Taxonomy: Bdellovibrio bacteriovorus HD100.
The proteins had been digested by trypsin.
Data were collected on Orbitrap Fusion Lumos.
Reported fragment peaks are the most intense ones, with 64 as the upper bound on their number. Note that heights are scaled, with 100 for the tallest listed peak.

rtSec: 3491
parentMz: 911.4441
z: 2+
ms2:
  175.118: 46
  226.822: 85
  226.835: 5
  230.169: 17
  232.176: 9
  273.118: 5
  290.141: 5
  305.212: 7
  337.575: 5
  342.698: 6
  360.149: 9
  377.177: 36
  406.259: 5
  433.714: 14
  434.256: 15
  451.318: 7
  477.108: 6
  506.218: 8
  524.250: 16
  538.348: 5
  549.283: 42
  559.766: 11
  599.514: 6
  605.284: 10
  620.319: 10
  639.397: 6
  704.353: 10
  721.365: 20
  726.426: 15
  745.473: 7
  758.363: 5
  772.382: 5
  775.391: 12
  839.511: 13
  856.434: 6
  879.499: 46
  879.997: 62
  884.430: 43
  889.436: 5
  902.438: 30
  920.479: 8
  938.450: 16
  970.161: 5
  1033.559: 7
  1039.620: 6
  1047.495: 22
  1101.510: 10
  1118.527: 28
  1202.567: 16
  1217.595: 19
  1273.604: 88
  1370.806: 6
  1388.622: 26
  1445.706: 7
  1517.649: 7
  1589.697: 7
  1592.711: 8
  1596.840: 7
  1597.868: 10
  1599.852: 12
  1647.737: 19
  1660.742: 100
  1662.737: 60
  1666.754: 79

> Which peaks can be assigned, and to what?
y1 +R (175.12), y2 +D (290.14), y3 +S (377.18), y4 +E (506.22), y5 +V (605.28), y6 +V (704.35), y7 +A (775.39), y8 +Y (938.45), y9 +Y (1101.51), y10 +T (1202.57), y11 +A (1273.60), y12 +D (1388.62), b1 +[+304.2071]-E (434.26), b2 +D (549.28), b3 +A (620.32), b4 +T (721.37), b5 +Y (884.43), b6 +Y (1047.50), b7 +A (1118.53), b8 +V (1217.60), b10 +VE (1445.71), y2-17 (273.12), y3-17 (360.15), y7-17 (758.36), a1 (406.26), a5 (856.43), p-18^2+ (902.44), tag ion (305.21)

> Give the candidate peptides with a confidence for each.
[+304.2071]-EDATYYAVVESDR
Est. probability: 99%
Likely co-fragmented peptide: [+304.2071]-SGMGM[+15.9949]SIISTSK[+304.2071], 2+, precursor 912.00. Ions: y1 (451.32), y2 (538.35), y3 (639.40), y4 (726.43), y5 (839.51), y7 (1039.62)